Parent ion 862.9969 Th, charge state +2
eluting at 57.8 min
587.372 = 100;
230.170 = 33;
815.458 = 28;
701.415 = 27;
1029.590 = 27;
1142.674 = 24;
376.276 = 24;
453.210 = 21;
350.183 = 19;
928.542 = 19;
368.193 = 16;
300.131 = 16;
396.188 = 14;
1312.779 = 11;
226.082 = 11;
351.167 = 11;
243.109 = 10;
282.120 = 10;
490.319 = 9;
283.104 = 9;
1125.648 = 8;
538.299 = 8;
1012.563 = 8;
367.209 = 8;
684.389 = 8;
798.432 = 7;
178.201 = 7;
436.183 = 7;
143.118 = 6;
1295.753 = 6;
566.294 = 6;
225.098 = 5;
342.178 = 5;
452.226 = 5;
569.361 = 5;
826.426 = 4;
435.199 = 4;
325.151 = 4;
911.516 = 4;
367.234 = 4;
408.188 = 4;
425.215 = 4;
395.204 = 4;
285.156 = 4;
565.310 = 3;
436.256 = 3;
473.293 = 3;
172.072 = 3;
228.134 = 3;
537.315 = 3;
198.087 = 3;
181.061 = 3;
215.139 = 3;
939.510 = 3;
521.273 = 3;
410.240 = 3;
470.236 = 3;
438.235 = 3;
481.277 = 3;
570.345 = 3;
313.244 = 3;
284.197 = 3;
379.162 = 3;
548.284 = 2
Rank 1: QNGIGILTLNNPNK[TMT6plex], probability 0.99
Molecular formula: C72[13C]4H130N21[15N]O23; Calculated mass: 1723.9784 Da; Precursor error: +0.5 ppm; Explained intensity: 78%; Cleavages seen: 12 of 13; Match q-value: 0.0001; Precursor neutral mass: 1723.979 Da
Interpreted peaks:
y1: 376.276
y2: 490.319
y3: 587.372
y4: 701.415
y5: 815.458
y6: 928.542
y7: 1029.590
y8: 1142.674
y10: 1312.779
b2: 243.109
b3: 300.131
b5: 470.236
y2-NH3: 473.293
y3-H2O: 569.361
y3-NH3: 570.345
y4-NH3: 684.389
y5-NH3: 798.432
y6-NH3: 911.516
y7-NH3: 1012.563
y8-NH3: 1125.648
y10-NH3: 1295.753
b2-H2O: 225.098
b2-NH3: 226.082
b3-H2O: 282.120
b3-NH3: 283.104
b4-H2O: 395.204
b4-NH3: 396.188
b5-H2O: 452.226
b5-NH3: 453.210
b6-H2O: 565.310
b6-NH3: 566.294
int(NG): 172.072
int(LT): 215.139
int(LN): 228.134
int(IGI): 284.197
int(NGI): 285.156
int(LNN): 342.178
cleaved tag: 230.170

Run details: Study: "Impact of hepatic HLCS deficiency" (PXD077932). Source species: Mus musculus. Recorded for this sample: run type: fraction series; material: liver; genotype: Hlcs floxed; time: 24 h fasted; tmt mix: eGFP-injected control and iCre-injected Hlcs liver knockout; fraction: 4. The proteins had been digested by trypsin. Mass spectrometer Orbitrap Fusion Lumos, fragmentation HCD.